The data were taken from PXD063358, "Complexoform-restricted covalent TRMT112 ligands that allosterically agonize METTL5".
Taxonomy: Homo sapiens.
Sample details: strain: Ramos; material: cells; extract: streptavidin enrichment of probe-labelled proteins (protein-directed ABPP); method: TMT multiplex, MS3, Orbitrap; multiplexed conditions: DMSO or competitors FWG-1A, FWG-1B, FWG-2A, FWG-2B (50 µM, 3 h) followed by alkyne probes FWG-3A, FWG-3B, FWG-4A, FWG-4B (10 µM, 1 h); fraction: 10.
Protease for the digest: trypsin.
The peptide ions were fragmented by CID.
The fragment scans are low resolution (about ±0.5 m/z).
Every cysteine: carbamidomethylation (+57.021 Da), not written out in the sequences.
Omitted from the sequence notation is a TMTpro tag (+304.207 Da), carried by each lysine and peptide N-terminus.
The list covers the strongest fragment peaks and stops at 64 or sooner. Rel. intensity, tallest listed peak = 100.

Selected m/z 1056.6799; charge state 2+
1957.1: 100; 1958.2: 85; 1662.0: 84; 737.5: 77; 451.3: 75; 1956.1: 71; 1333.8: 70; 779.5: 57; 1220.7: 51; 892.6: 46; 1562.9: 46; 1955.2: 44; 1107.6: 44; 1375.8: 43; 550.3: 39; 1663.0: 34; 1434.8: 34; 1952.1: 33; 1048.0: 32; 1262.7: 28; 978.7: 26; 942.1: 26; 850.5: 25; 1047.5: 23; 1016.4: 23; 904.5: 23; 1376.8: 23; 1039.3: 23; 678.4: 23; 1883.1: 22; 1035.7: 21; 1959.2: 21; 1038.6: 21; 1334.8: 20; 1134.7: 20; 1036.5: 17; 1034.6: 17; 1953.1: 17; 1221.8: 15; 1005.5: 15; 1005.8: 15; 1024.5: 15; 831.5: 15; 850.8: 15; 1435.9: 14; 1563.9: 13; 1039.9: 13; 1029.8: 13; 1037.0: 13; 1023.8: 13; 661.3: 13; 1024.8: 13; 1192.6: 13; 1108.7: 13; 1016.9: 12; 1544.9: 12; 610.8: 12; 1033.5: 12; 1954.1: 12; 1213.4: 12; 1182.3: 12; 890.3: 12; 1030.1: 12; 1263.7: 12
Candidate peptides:
  KIQEILTQVK (confidence 0.99)
Monoisotopic mass: 2111.3500 Da
Precursor error: -2.2 ppm
Bond coverage: 9 of 9
Source protein: Insulin-like growth factor 2 mRNA-binding protein 3 (IGF2BP3, O00425)
Measured neutral mass: 2111.345 Da
Residues whose order the peaks leave open: none
Identified fragments: y1 451.3, y2 550.3, b5++ 610.8, y3-NH3 661.3, y3 678.4, b1 737.5, y4 779.5, b9++ 831.5, b2 850.5, y5 892.6, b3 978.7, y6 1005.5, precursor-H2O++ 1048.0, b4 1107.6, b4 13C 1108.7, y7 1134.7, b5 1220.7, b5 13C 1221.8, y8 1262.7, y8 13C 1263.7, b6 1333.8, b6 13C 1334.8, y9 1375.8, y9 13C 1376.8, b7 1434.8, b7 13C 1435.9, b8-H2O 1544.9, b8 1562.9, b8 13C 1563.9, b9 1662.0, b9 13C 1663.0